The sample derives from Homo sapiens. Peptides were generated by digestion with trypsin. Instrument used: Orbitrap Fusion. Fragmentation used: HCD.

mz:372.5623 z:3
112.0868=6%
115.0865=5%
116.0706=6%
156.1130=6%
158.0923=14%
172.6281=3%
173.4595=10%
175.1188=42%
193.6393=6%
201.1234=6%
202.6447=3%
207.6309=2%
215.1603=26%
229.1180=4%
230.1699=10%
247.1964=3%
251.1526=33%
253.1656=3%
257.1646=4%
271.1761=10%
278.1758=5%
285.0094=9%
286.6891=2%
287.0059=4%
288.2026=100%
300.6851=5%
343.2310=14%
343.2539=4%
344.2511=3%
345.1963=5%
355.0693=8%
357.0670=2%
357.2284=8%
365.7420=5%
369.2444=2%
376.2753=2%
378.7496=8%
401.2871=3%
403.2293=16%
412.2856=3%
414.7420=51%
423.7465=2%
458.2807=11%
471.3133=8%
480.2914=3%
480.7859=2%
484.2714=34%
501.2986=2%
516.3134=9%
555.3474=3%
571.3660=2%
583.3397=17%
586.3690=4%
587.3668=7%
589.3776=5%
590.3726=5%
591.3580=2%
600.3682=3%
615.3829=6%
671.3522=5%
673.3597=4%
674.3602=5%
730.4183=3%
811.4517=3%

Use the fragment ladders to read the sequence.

The precursor sits at m/z 372.5623 with charge 3+, so the neutral mass is 1114.665 Da.

y-ion ladder, read starting at the C-terminus, from H2O plus a proton (19.018):
y1 175.1188: +156.1010 = R
y2 288.2026: +113.0838 = L/I
y3 403.2293: +115.0267 = D
y4 516.3134: +113.0841 = L/I
y5 615.3829: +99.0695 = V
From the last y ion to the intact peptide (MH+): 500.29 = a gap (could be D + R, after taking off the terminal +229.16, in either order)

b ladder from the N-terminus, baseline proton = 1.007:
b2 501.2986: +500.2913 = a gap (could be D + R, after taking off the terminal +229.16, in either order)
b3 600.3682: +99.0696 = V

That gives [500.2913]VLDLR; these steps do not settle the rest. Leu and Ile weigh the same, so both are written L.

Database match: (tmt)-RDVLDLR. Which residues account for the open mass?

Gap 500.2913 -> (tmt)-RD (500.291)
Peptide mass: 1114.666 Da (calculated).

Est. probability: 99%
Ions assigned: y2 at 288.2026; b5(2+) at 414.7420; y1 at 175.1188; b2-NH3 at 484.2714; b2(2+) at 251.1526; b3-NH3 at 583.3397; y3 at 403.2293; y1-NH3 at 158.0923; y2-NH3 at 271.1761; cleaved tag at 230.1699; y4 at 516.3134; b4(2+) at 357.2284; Imm-R-NH3 at 112.0868; y5 at 615.3829; b1(2+) at 193.6393; int LD-CO at 201.1234; b3(2+) at 300.6851; int LD at 229.1180; b3 at 600.3682; b5-NH3 at 811.4517; b2 at 501.2986